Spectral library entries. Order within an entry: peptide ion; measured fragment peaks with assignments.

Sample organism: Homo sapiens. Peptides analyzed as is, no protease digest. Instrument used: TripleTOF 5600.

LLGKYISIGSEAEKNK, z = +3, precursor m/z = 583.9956
mz 129.099; height 16
mz 129.105; height 8; ion y1-18
mz 136.071; height 4
mz 186.116; height 5
mz 190.049; height 5
mz 199.175; height 6
mz 199.183; height 4; ion a2
mz 199.186; height 5
mz 202.117; height 4
mz 216.118; height 6
mz 249.165; height 5
mz 261.150; height 7; ion y2
mz 311.163; height 4
mz 320.157; height 4
mz 371.243; height 6; ion y3-18
mz 401.227; height 3
mz 403.197; height 15
mz 403.215; height 7; ion y7^2+
mz 434.273; height 4
mz 453.338; height 7
mz 462.282; height 6
mz 485.281; height 5
mz 488.248; height 4; ion y9^2+
mz 511.167; height 4
mz 518.296; height 6; ion y4
mz 521.281; height 4
mz 521.306; height 5
mz 549.301; height 5
mz 567.373; height 5
mz 589.348; height 7; ion y5
mz 641.285; height 3
mz 646.300; height 3
mz 662.391; height 5
mz 675.748; height 4
mz 688.434; height 4; ion b6
mz 697.355; height 7
mz 700.370; height 4; ion y6-18
mz 718.356; height 4; ion y6
mz 718.392; height 4
mz 734.334; height 4
mz 745.472; height 4
mz 748.765; height 4
mz 757.483; height 4; ion b7-18
mz 762.395; height 18; ion y14^2+
mz 775.472; height 13; ion b7
mz 775.481; height 5
mz 775.495; height 4
mz 777.525; height 4
mz 805.393; height 6
mz 805.406; height 4; ion y7
mz 805.415; height 6
mz 805.442; height 4
mz 862.398; height 13
mz 862.408; height 9
mz 862.414; height 4
mz 862.421; height 11; ion y8
mz 862.432; height 22
mz 862.441; height 9
mz 862.449; height 19
mz 862.460; height 4
mz 862.481; height 4
mz 886.457; height 4
mz 900.498; height 4
mz 951.607; height 5
mz 968.559; height 15
mz 968.572; height 9
mz 968.592; height 7
mz 968.609; height 4
mz 968.622; height 6
mz 975.514; height 6; ion y9
mz 1035.562; height 5
mz 1062.510; height 5
mz 1062.524; height 7
mz 1062.542; height 5; ion y10
mz 1062.561; height 7
mz 1062.579; height 6
mz 1166.663; height 29
mz 1166.695; height 18
mz 1166.727; height 18
mz 1166.741; height 14
mz 1166.771; height 32
mz 1166.798; height 13
mz 1166.919; height 8
mz 1175.603; height 5
mz 1175.645; height 5; ion y11
mz 1323.691; height 6
mz 1338.708; height 12; ion y12
mz 1505.832; height 8; ion y14-18
mz 1523.831; height 20; ion y14
mz 1523.841; height 6
mz 1523.853; height 10
mz 1535.758; height 7
mz 1636.894; height 9; ion y15
mz 1636.952; height 5
mz 1684.625; height 5
mz 1685.628; height 14
mz 1749.047; height 5
mz 1749.905; height 15
mz 1749.925; height 40
mz 1750.009; height 100
Est. probability: 0.99

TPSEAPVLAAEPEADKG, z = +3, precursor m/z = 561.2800
mz 102.054; height 15; ion imm(E)
mz 129.095; height 17
mz 200.111; height 7
mz 227.094; height 8
mz 253.153; height 12
mz 271.139; height 18
mz 298.143; height 17; ion int EAP
mz 310.131; height 11
mz 319.172; height 11; ion y3
mz 341.166; height 6
mz 342.129; height 11
mz 345.163; height 6
mz 355.198; height 9
mz 365.162; height 5
mz 371.215; height 8
mz 372.180; height 9; ion y4-18
mz 385.175; height 11; ion int PSEA
mz 390.202; height 9; ion y4
mz 397.168; height 12; ion b4-18
mz 401.220; height 12
mz 413.160; height 21
mz 417.192; height 12
mz 451.207; height 12
mz 468.207; height 15; ion b5-18
mz 475.181; height 8
mz 483.301; height 16
mz 486.222; height 28; ion b5
mz 487.215; height 8
mz 519.244; height 14; ion y5
mz 526.347; height 10
mz 541.259; height 28; ion int PEADK
mz 552.286; height 11
mz 554.336; height 45
mz 565.257; height 10; ion b6-18
mz 583.263; height 17; ion b6
mz 591.367; height 5
mz 597.385; height 11
mz 603.272; height 8
mz 616.293; height 100; ion y6
mz 622.255; height 6
mz 625.380; height 25
mz 632.297; height 6
mz 648.272; height 6
mz 655.342; height 8
mz 664.337; height 19; ion b7-18
mz 668.200; height 6
mz 682.346; height 60; ion b7
mz 690.337; height 9; ion y14-17^2+
mz 694.378; height 6
mz 727.326; height 21; ion y7-18
mz 739.233; height 6
mz 745.354; height 21; ion y7
mz 753.431; height 11
mz 757.308; height 7
mz 765.405; height 7
mz 767.366; height 9
mz 777.435; height 19; ion b8-18
mz 795.415; height 51; ion b8
mz 812.468; height 11
mz 816.379; height 51; ion y8
mz 822.475; height 47
mz 828.335; height 7
mz 840.476; height 13
mz 848.443; height 7; ion b9-18
mz 866.456; height 45; ion b9
mz 869.422; height 9; ion y9-18
mz 870.344; height 7
mz 874.350; height 7
mz 876.363; height 7
mz 886.371; height 5
mz 887.419; height 20; ion y9
mz 889.414; height 7
mz 891.473; height 7
mz 918.467; height 7
mz 920.498; height 5
mz 921.521; height 16
mz 937.508; height 19; ion b10
mz 939.539; height 14
mz 948.423; height 5
mz 953.403; height 5
mz 975.371; height 5
mz 995.419; height 7
mz 1046.262; height 5
mz 1049.446; height 17
mz 1066.578; height 14; ion b11
mz 1078.432; height 5
mz 1194.581; height 5
mz 1217.677; height 7
mz 1281.558; height 9
mz 1301.583; height 8
mz 1352.457; height 5
mz 1418.638; height 5
mz 1500.728; height 8
mz 1534.511; height 8
mz 1680.631; height 29
mz 1680.854; height 20
mz 1842.647; height 9
mz 1879.958; height 7
mz 2077.959; height 9
mz 2458.005; height 6
Est. probability: 0.99

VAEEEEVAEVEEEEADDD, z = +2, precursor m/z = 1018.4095
mz 138.055; height 44
mz 168.062; height 13
mz 217.088; height 14
mz 230.116; height 14
mz 231.055; height 27; ion y2-18
mz 241.081; height 60
mz 249.064; height 23; ion y2
mz 254.143; height 23
mz 259.087; height 60
mz 274.092; height 27
mz 298.082; height 16
mz 300.159; height 22; ion b3
mz 312.135; height 28
mz 330.132; height 33
mz 337.147; height 19
mz 342.123; height 35
mz 358.156; height 48
mz 364.094; height 14; ion y3
mz 367.152; height 14
mz 370.122; height 48
mz 371.191; height 33
mz 373.145; height 29
mz 384.218; height 14
mz 388.142; height 14
mz 399.214; height 18
mz 407.161; height 15
mz 425.195; height 39
mz 429.190; height 28; ion b4
mz 431.136; height 15
mz 453.167; height 19
mz 456.129; height 13
mz 457.202; height 30
mz 459.175; height 25
mz 469.186; height 19
mz 473.225; height 15
mz 481.157; height 15
mz 487.203; height 20
mz 506.202; height 13
mz 513.238; height 25
mz 517.189; height 35
mz 542.243; height 15
mz 543.246; height 20
mz 558.236; height 51; ion b5
mz 568.228; height 21
mz 571.302; height 13
mz 582.287; height 13
mz 588.288; height 15
mz 589.204; height 14
mz 598.244; height 28
mz 616.254; height 16
mz 634.324; height 14
mz 642.293; height 16
mz 657.321; height 21
mz 659.289; height 14; ion a6
mz 666.249; height 16
mz 687.288; height 100; ion b6
mz 700.356; height 16
mz 730.333; height 21
mz 731.280; height 16
mz 740.337; height 21
mz 758.361; height 22; ion a7
mz 768.368; height 22; ion b7-18
mz 786.364; height 49; ion b7
mz 788.329; height 22
mz 798.390; height 31
mz 803.359; height 16
mz 816.346; height 16
mz 818.268; height 16
mz 839.396; height 16; ion b8-18
mz 845.373; height 16
mz 858.406; height 16
mz 878.346; height 17
mz 887.375; height 28
mz 914.455; height 17
mz 917.454; height 23
mz 927.282; height 23
mz 941.491; height 17
mz 959.342; height 17
mz 965.448; height 17
mz 975.384; height 18
mz 986.401; height 17; ion b9
mz 986.466; height 29
mz 1023.353; height 17
mz 1057.518; height 18
mz 1085.519; height 24; ion b10
mz 1111.497; height 18
mz 1127.366; height 24
mz 1131.506; height 18
mz 1143.613; height 18
mz 1214.544; height 49; ion b11
mz 1336.685; height 13
mz 1373.620; height 13
mz 1383.694; height 13
mz 1453.695; height 13
mz 1466.596; height 14
mz 1480.790; height 13
mz 1487.755; height 13
mz 1488.629; height 13
mz 2558.255; height 15
mz 2597.933; height 15
Est. probability: 0.99